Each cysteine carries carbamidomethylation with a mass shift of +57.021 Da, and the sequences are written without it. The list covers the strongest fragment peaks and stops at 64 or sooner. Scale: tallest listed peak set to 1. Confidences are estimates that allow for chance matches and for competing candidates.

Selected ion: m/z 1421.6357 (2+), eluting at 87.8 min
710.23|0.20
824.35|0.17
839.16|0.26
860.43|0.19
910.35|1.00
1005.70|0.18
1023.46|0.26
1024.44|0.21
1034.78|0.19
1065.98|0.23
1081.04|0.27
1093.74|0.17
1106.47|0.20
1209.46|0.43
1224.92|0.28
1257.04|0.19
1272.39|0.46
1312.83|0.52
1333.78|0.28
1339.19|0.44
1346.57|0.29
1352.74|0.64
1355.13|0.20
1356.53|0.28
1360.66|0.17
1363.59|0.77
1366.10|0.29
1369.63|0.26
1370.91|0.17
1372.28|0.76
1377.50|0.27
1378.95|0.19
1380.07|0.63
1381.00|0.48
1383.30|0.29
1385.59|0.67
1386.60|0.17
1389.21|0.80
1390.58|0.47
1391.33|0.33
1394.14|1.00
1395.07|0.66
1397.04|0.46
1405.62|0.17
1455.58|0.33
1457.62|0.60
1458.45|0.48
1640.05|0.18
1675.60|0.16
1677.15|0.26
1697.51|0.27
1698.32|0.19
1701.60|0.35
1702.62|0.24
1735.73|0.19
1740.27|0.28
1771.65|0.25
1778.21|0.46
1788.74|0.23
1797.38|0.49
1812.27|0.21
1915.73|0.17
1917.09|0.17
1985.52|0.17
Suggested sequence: VSCYVSDDGAAM(ox)LTFDALAETSEFAR, 0.50 / VSCYVSDDGASMLTFDALAETSEFAR, 0.40
Precursor neutral mass: 2841.257 Da
Marked peaks for the first candidate:
710.23|0.20 = y6
824.35|0.17 = ?
839.16|0.26 = ?
860.43|0.19 = ?
910.35|1.00 = y8
1005.70|0.18 = ?
1023.46|0.26 = y9
1024.44|0.21 = y9 isotope
1034.78|0.19 = ?
1065.98|0.23 = ?
1081.04|0.27 = ?
1093.74|0.17 = ?
1106.47|0.20 = ?
1209.46|0.43 = y11
1224.92|0.28 = ?
1257.04|0.19 = ?
1272.39|0.46 = b12
1312.83|0.52 = ?
1333.78|0.28 = ?
1339.19|0.44 = ?
1346.57|0.29 = ?
1352.74|0.64 = ?
1355.13|0.20 = ?
1356.53|0.28 = y12
1360.66|0.17 = ?
1363.59|0.77 = ?
1366.10|0.29 = ?
1369.63|0.26 = ?
1370.91|0.17 = ?
1372.28|0.76 = y25²⁺
1377.50|0.27 = ?
1378.95|0.19 = ?
1380.07|0.63 = ?
1381.00|0.48 = ?
1383.30|0.29 = ?
1385.59|0.67 = b13
1386.60|0.17 = b13 isotope
1389.21|0.80 = ?
1390.58|0.47 = ?
1391.33|0.33 = ?
1394.14|1.00 = ?
1395.07|0.66 = ?
1397.04|0.46 = ?
1405.62|0.17 = ?
1455.58|0.33 = ?
1457.62|0.60 = y13
1458.45|0.48 = y13 isotope
1640.05|0.18 = ?
1675.60|0.16 = ?
1677.15|0.26 = ?
1697.51|0.27 = ?
1698.32|0.19 = ?
1701.60|0.35 = ?
1702.62|0.24 = ?
1735.73|0.19 = ?
1740.27|0.28 = ?
1771.65|0.25 = ?
1778.21|0.46 = ?
1788.74|0.23 = y16
1797.38|0.49 = ?
1812.27|0.21 = ?
1915.73|0.17 = ?
1917.09|0.17 = ?
1985.52|0.17 = ?

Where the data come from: The proteins had been digested by trypsin. Dissociation method: CID. Low-resolution MS/MS; allow 0.5 m/z on fragment masses.